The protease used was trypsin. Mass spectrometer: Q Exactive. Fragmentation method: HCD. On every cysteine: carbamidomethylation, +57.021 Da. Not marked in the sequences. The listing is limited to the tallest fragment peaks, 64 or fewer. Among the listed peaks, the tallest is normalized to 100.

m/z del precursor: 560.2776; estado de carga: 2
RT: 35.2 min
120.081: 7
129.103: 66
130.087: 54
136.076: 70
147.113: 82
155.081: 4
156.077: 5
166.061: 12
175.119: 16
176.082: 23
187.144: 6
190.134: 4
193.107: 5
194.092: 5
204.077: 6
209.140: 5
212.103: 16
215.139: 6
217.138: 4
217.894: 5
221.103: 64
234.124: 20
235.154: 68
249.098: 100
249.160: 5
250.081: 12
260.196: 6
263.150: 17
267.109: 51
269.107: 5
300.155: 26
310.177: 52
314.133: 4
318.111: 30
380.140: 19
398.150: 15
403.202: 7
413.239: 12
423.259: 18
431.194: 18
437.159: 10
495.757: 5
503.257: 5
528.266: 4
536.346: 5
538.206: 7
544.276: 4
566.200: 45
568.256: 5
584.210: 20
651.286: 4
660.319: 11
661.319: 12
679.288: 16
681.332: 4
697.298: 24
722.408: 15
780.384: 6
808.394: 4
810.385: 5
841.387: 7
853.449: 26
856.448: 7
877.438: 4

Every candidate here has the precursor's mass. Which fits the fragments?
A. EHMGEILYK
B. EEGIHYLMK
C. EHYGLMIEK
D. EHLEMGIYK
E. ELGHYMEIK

The answer is A, EHMGEILYK. Count of matched b and y ions: 12 for A, 2 for B, 4 for C, 8 for D and 5 for E.

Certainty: 0.99
Peak identities:
m/z 249.10: b2-H2O
m/z 147.11: y1
m/z 136.08: immonium Y
m/z 129.10: y1-H2O
m/z 130.09: y1-NH3
m/z 310.18: y2
m/z 267.11: b2
m/z 566.20: b5-H2O
m/z 318.11: internal MGE
m/z 853.45: y7
m/z 300.16: internal GEI
m/z 697.30: b6
m/z 584.21: b5
m/z 380.14: b3-H2O
m/z 431.19: internal MGEI
m/z 423.26: y3
m/z 679.29: b6-H2O
m/z 722.41: y6
m/z 398.15: b3
m/z 413.24: internal GEIL
m/z 437.16: b4-H2O
m/z 269.11: internal HM
m/z 495.76: y8++
m/z 536.35: y4
m/z 810.39: b7